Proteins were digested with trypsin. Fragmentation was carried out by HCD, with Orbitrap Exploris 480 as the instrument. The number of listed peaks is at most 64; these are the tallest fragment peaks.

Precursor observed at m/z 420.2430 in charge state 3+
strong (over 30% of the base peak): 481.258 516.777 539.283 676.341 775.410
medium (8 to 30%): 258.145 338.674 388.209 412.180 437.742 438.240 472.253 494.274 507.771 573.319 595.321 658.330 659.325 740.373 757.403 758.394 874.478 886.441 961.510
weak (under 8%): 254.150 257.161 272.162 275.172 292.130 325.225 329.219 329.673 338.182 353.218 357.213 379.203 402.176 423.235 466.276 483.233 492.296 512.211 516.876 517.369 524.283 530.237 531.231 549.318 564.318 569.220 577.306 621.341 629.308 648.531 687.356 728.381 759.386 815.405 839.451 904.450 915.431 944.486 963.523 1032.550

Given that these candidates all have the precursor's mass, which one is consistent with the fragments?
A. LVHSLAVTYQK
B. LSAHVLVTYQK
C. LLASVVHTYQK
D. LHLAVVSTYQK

C, LLASVVHTYQK. The b and y ions that match come to 4 for A, 5 for B, 13 for C and 4 for D.

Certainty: almost certain, 99%
Matched peaks:
* 275.172 = y2
* 539.283 = y4
* 676.341 = y5
* 338.674 = y5++
* 775.410 = y6
* 388.209 = y6++
* 874.478 = y7
* 437.742 = y7++
* 961.510 = y8
* 481.258 = y8++
* 1032.550 = y9
* 516.777 = y9++
* 573.319 = y10++
* 257.161 = y2-H2O
* 258.145 = y2-NH3
* 658.330 = y5-H2O
* 329.673 = y5-H2O++
* 757.403 = y6-H2O
* 379.203 = y6-H2O++
* 944.486 = y8-NH3
* 472.253 = y8-H2O++
* 507.771 = y9-H2O++
* 564.318 = y10-H2O++
* 254.150 = int LAS-H2O
* 272.162 = int LAS
* 292.130 = int YQ
* 338.182 = int VHT
* 357.213 = int ASVV
* 402.176 = int HTY
* 423.235 = int SVVH
* 530.237 = int HTYQ
* 438.240 = y7++ isotope